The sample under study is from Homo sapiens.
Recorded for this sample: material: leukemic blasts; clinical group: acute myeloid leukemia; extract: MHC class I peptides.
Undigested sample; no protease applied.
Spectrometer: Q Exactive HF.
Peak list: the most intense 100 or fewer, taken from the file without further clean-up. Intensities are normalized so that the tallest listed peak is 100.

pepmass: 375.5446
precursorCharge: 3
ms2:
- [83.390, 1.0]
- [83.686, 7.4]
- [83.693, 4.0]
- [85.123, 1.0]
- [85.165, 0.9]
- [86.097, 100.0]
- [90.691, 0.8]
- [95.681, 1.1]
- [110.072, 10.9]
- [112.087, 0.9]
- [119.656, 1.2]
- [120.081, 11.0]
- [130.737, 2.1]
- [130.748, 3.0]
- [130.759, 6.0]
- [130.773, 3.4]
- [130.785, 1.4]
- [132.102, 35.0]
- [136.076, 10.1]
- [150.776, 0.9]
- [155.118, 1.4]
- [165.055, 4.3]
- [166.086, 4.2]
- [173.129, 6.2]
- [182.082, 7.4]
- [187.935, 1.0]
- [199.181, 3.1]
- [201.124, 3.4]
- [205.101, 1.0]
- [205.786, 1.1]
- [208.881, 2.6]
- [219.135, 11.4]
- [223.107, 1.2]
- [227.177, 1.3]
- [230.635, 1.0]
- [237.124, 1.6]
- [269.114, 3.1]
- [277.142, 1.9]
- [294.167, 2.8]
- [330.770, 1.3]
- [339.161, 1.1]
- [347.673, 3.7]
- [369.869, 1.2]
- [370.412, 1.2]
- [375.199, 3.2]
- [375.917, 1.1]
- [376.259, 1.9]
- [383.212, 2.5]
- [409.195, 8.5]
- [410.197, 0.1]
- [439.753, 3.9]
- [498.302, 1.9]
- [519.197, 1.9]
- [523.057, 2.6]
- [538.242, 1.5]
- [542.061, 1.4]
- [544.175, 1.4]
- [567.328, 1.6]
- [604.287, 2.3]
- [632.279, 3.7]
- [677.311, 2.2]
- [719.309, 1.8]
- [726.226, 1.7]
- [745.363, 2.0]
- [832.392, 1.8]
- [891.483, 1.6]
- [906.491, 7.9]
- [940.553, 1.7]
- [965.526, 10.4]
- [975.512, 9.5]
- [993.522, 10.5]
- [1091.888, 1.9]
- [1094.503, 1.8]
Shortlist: {"HRDERVLSL": 0.99}
Molecular formula: C47H81N17O15 | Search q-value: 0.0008
Matched peaks: 86.097: imm(L/I), 110.072: imm(H), 112.087: imm(R-17), 132.102: y1, 201.124: y2-18, 205.101: b3^2+, 219.135: y2, 277.142: b2-17, 294.167: b2, 339.161: b5-17^2+, 347.673: b5^2+, 369.869: p-17^3+, 409.195: b3, 410.197: b3 isotope, 498.302: internal ERVL, 538.242: b4, 677.311: b5-17, 906.491: b7, 965.526: a8, 975.512: b8-18, 993.522: b8